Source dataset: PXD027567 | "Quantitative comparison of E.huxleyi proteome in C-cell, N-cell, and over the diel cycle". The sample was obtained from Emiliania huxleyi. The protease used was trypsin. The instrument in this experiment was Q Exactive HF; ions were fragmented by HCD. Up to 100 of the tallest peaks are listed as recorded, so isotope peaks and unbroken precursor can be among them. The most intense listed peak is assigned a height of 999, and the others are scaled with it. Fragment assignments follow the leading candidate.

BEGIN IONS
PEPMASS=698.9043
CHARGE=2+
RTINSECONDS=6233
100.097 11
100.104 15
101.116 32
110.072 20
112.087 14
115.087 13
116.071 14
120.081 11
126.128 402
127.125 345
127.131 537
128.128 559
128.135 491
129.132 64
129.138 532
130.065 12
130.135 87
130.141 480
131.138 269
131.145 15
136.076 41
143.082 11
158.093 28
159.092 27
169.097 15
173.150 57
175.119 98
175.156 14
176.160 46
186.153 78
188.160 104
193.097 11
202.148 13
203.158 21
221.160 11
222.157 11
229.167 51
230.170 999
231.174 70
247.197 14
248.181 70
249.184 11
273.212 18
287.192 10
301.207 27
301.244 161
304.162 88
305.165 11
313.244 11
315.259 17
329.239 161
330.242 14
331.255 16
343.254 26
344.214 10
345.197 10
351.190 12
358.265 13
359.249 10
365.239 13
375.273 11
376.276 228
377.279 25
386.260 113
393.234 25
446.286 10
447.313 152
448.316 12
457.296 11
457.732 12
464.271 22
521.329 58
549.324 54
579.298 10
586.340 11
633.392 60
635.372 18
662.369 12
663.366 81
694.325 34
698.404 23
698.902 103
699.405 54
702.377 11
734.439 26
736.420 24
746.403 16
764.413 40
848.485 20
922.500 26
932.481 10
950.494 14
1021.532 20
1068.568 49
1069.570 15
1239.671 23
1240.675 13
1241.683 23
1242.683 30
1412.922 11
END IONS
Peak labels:
376.276 → y1
447.313 → y2
633.392 → y3
734.439 → y4
848.485 → y5
1068.568 → y7
329.239 → b1
386.260 → b2
549.324 → b3
663.366 → b4
764.413 → b5
950.494 → b6
1021.532 → b7
359.249 → y1-NH3
746.403 → b5-H2O
932.481 → b6-H2O
301.244 → a1
358.265 → a2
521.329 → a3
635.372 → a4
736.420 → a5
922.500 → a6
698.902 → p²⁺
136.076 → imm. Y
159.092 → imm. W
230.170 → tag ion
126.128 → tag reporter
127.125 → tag reporter
127.131 → tag reporter
128.128 → tag reporter
128.135 → tag reporter
129.132 → tag reporter
129.138 → tag reporter
130.135 → tag reporter
130.141 → tag reporter
131.138 → tag reporter
131.145 → tag reporter
231.174 → tag ion 13C
330.242 → b1 13C
377.279 → y1 13C
448.316 → y2 13C
699.405 → p²⁺ 13C
1069.570 → y7 13C
Candidate sequences: {"(tmt)-VGYNTWAK(tmt)": "almost certain"}
Chemical formula: C60[13C]8H103N13[15N]2O16
Calculated mass: 1395.7916 Da
Backbone bonds with an ion: 7 of 7
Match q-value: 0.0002
Observed mass: 1395.794 Da
Order not shown by the fragments: none